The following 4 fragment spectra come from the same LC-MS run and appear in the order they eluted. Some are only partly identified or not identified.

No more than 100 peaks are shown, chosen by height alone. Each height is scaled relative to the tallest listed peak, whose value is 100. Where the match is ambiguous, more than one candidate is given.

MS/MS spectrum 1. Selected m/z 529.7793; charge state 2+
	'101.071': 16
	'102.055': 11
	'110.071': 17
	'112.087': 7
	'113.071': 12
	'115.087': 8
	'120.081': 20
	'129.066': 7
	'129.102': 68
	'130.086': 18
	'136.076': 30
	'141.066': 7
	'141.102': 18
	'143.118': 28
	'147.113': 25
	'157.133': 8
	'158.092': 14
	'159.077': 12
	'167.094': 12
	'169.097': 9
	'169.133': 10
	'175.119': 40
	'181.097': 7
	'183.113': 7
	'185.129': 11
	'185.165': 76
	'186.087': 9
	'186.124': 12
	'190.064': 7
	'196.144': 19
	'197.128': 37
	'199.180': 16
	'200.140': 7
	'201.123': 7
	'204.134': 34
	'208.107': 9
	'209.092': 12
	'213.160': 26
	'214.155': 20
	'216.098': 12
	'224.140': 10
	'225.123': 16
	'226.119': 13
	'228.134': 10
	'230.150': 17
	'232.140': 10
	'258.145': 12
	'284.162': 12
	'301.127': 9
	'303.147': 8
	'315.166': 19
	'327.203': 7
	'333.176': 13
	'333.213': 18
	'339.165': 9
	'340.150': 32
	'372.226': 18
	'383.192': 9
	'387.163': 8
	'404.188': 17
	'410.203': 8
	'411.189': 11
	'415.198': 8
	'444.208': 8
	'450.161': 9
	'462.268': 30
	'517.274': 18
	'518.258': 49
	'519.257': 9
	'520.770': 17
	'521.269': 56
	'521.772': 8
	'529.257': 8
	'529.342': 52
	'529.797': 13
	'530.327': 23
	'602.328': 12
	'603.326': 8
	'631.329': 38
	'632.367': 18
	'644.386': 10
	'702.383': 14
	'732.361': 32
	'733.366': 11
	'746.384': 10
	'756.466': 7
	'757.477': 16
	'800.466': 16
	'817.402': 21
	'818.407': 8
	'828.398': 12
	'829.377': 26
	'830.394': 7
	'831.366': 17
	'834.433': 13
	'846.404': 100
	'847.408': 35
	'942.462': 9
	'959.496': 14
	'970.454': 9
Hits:
1. QLDALGQE[Carbamidomethyl]K - moderate
Peak annotations: 129.10 is y1-H2O, 521.27 is p-NH3 2+, 518.26 is y4, 631.33 is y5, 340.15 is b3-NH3, 147.11 is y1, 817.40 is y7, 214.16 is a2, 315.17 is y2-H2O, 130.09 is y1-NH3, 520.77 is p-H2O 2+, 225.12 is b2-NH3, 101.07 is a1, 702.38 is y6, 333.18 is y2, 411.19 is b4-NH3, 224.14 is b2-H2O, 339.17 is b3-H2O, 519.26 is y4 isotope, 818.41 is y7 isotope, 521.77 is p-NH3 2+ isotope, 444.21 is y3-NH3, 410.20 is b4-H2O

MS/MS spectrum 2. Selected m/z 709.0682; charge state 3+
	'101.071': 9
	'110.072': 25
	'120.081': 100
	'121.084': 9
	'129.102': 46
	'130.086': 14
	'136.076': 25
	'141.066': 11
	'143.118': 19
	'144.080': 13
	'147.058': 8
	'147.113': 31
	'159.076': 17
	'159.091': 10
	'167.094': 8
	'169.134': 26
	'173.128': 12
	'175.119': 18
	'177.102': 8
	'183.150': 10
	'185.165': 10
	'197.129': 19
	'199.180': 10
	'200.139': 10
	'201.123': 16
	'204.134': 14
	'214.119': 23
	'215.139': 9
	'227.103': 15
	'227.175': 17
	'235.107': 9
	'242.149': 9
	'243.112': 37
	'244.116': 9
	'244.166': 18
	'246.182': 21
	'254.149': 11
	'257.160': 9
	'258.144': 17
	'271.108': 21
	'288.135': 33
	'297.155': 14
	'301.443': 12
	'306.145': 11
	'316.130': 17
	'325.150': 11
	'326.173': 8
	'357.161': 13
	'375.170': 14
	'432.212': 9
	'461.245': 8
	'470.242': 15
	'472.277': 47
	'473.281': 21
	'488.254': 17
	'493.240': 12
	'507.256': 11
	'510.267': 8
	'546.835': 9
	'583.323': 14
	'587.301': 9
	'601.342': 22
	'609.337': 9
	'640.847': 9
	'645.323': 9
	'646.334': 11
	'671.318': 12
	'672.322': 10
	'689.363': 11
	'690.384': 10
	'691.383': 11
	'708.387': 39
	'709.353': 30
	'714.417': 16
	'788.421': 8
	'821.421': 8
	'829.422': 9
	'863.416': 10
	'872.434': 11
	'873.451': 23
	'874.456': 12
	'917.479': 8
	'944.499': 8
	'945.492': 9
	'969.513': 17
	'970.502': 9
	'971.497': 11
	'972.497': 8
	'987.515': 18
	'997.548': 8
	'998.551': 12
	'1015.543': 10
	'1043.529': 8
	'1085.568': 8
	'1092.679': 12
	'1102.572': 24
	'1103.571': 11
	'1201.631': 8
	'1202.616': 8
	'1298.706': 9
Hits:
1. [Carbamyl]-LSMIILLPVGTANLEQIEK - very low
Peak annotations: 129.10 is a1, 147.11 is y1, 1102.57 is y10, 873.45 is y7, 601.34 is b5, 488.25 is b4, 258.14 is y2-H2O, 714.42 is b6, 470.24 is b4-H2O, 583.32 is b5-H2O, 375.17 is b3, 130.09 is y1-NH3, 357.16 is b3-H2O, 874.46 is y7 isotope, 1103.57 is y10 isotope, 646.33 is y5, 254.15 is int(PVG), 640.85 is y12-H2O 2+, 1298.71 is y12, 101.07 is immonium Q, 944.50 is y8, 1201.63 is y11, 1085.57 is y10-NH3

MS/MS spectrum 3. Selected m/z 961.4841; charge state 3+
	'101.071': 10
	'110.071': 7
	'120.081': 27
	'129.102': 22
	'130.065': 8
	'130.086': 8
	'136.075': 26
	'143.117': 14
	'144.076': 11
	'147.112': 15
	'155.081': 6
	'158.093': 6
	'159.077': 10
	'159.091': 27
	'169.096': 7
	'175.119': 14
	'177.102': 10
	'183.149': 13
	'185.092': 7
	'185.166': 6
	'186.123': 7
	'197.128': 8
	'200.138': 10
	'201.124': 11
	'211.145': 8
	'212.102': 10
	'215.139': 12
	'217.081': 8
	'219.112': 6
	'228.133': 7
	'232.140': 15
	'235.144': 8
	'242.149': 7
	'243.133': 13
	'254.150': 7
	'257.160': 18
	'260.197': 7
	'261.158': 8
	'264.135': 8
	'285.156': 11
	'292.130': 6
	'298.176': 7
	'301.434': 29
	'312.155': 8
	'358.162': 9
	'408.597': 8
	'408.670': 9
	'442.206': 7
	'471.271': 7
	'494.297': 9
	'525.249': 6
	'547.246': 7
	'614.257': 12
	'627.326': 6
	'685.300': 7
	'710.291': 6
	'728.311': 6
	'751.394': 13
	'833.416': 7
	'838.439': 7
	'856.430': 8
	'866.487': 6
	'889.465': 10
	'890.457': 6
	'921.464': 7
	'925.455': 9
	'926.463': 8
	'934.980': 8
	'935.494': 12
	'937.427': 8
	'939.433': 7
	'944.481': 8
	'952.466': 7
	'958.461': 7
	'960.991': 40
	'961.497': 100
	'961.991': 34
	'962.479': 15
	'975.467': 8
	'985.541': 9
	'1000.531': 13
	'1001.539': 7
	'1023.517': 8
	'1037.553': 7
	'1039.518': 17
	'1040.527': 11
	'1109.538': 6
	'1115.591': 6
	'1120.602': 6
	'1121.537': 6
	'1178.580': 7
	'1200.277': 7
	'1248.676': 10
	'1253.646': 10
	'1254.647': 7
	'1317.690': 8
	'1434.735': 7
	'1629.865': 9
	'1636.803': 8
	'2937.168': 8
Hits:
1. ELSALGSDTTPLPSWATLNSSAWSFLK as its M+3 isotope - high
Peak annotations: 159.09 is immonium W, 120.08 is immonium F, 129.10 is y1-H2O, 1039.52 is y9, 147.11 is y1, 243.13 is b2, 215.14 is a2, 1040.53 is y9 isotope, 1253.65 is y11, 494.30 is y4, 944.48 is y17-NH3 2+, 130.09 is y1-NH3, 312.16 is b3-H2O, 975.47 is b10, 260.20 is y2, 838.44 is y7, 242.15 is int(ALG), 442.21 is int(PSWA), 1254.65 is y11 isotope, 298.18 is int(LPS), 627.33 is y11 2+

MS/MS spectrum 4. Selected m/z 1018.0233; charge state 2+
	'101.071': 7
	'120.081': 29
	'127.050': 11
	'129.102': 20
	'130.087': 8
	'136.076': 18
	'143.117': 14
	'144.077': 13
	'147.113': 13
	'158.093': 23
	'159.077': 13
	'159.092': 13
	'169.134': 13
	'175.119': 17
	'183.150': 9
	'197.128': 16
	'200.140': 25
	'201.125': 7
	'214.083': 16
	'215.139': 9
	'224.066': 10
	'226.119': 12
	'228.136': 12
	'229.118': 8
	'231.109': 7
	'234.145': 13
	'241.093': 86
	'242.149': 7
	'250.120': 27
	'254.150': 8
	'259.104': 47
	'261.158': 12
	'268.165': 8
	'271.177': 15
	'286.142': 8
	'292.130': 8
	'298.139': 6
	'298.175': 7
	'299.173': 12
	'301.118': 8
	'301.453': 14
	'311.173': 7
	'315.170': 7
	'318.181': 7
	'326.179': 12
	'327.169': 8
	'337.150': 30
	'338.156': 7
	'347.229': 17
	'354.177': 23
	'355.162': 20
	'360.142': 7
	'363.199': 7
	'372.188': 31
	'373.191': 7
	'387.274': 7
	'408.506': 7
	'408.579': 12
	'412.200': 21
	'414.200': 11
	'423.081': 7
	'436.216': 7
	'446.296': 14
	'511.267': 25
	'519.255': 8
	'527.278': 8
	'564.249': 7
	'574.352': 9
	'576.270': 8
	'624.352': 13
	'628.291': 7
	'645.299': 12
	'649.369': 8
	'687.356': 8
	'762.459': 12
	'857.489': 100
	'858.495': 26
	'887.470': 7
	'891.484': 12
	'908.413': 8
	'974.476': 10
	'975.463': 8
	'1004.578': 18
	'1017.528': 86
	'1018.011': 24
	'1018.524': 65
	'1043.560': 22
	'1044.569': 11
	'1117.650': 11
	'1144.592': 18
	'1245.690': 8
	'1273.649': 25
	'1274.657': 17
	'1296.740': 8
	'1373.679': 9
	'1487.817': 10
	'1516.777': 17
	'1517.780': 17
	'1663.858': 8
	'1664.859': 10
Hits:
1. [Carbamidomethyl]-NSLFGSVETWPWQVLSK - very low
Peak annotations: 857.49 is y7, 241.09 is b2-H2O, 259.10 is b2, 372.19 is b3, 120.08 is immonium F, 858.50 is y7 isotope, 511.27 is int(PWQV), 1273.65 is y10, 200.14 is int(QV-CO), 1018.01 is p 2+, 354.18 is b3-H2O, 1043.56 is y8, 412.20 is int(PWQ), 355.16 is b3-NH3, 129.10 is y1-H2O, 1274.66 is y10 isotope, 1516.78 is y13, 1517.78 is y13 isotope, 347.23 is y3, 446.30 is y4, 234.15 is y2, 144.08 is a1, 147.11 is y1, 159.09 is immonium W, 624.35 is int(PWQVL), 261.16 is int(LF), 228.14 is int(QV), 645.30 is b6-H2O, 1044.57 is y8 isotope, 1664.86 is y14 isotope, 574.35 is y5, 130.09 is y1-NH3, 519.26 is b4, 576.27 is b5, 229.12 is int(VE), 1663.86 is y14, 292.13 is int(FGS), 318.18 is int(LFG), 201.13 is int(SL), 373.19 is b3 isotope, 101.07 is immonium Q, 231.11 is a2

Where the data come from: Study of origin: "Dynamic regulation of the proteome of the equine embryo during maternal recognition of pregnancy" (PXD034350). This sample is of Equus caballus origin. The protease here was trypsin. Instrument: Q Exactive HF (fragmentation by HCD).